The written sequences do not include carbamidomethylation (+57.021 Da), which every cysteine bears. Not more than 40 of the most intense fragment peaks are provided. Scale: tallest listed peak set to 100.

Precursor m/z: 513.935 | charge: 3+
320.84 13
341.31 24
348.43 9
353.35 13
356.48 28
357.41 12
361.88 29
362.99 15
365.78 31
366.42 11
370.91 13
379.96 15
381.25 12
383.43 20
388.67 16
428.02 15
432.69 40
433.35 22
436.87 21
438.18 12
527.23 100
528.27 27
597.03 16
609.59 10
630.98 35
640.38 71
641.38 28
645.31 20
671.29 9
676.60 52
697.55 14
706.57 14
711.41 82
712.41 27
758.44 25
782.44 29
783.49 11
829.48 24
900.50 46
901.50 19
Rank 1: STGRDQLAAIADGHK (0.99)
Mods: none; Elemental formula: C63H106N22O23; Bonds covered: 9 of 14; Source protein: Aconitate hydratase A (leuC, Q6MJJ3); Residues: 280-294; Order not shown by the fragments: S1-T2, R4-Q6, A11-D12, G13-H14
Assignments: 320.84 is y_6++ | 341.31 is y_3+ | 356.48 is y_7++ | 370.91 is b_7-H2O++ | 379.96 is b_7++ | 432.69 is y_12+++ | 527.23 is y_5+ | 528.27 is y_5+ isotope | 640.38 is y_6+ | 641.38 is y_6+ isotope | 645.31 is b_6+ | 676.60 is y_13++ | 697.55 is b_14++ | 711.41 is y_7+ | 712.41 is y_7+ isotope | 758.44 is b_7+ | 782.44 is y_8+ | 783.49 is y_8+ isotope | 829.48 is b_8+ | 900.50 is b_9+ | 901.50 is b_9+ isotope

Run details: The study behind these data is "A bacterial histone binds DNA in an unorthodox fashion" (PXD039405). Sample details: organism: Bdellovibrio bacteriovorus; material: cells; extract: sucrose gradient top fraction (soluble cytosolic proteins); method: LTQ Orbitrap Velos, CID, 120 min stepped gradient. Enzyme: trypsin. Acquired with CID fragmentation. Fragment tolerance: 0.5 m/z.